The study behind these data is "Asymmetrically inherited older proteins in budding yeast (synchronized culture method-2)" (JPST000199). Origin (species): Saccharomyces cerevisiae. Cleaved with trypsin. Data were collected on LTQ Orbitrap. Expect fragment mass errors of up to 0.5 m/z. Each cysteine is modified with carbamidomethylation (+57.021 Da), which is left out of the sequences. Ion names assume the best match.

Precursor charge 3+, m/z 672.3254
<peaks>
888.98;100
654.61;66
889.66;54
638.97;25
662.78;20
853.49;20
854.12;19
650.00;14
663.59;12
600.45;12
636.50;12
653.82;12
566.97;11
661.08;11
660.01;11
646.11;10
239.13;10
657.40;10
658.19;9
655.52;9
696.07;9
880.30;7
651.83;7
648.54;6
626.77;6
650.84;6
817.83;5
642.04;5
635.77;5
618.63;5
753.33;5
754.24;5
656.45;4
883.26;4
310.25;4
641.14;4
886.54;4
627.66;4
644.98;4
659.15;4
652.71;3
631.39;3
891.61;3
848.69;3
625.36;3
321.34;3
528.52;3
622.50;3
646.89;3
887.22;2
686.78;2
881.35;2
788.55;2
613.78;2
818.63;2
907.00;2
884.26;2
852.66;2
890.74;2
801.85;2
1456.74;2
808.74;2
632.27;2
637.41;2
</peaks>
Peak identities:
566.97,y10 2+
631.39,y11 2+
696.07,y12 2+
753.33,y13 2+
817.83,y14 2+
853.49,y15 2+
888.98,y16 2+
638.97,y17 3+
239.13,b2
625.36,b6
883.26,b8
788.55,b14 2+
884.26,b8 isotope
Peptide matches: {"THAAEDEESEDNK[Label:13C(6)]LLSSK[Label:13C(6)]": "99%"}
PTMs: a heavy SILAC label on K13 and a heavy SILAC label on K18
Explained intensity: 33%
Bond coverage: 9 of 17
Protein match: Conserved oligomeric Golgi complex subunit 6 (COG6, P53959)
Residues: 603-620
Organism: Saccharomyces cerevisiae
Residues whose order the peaks leave open: S9-L14, L15-K18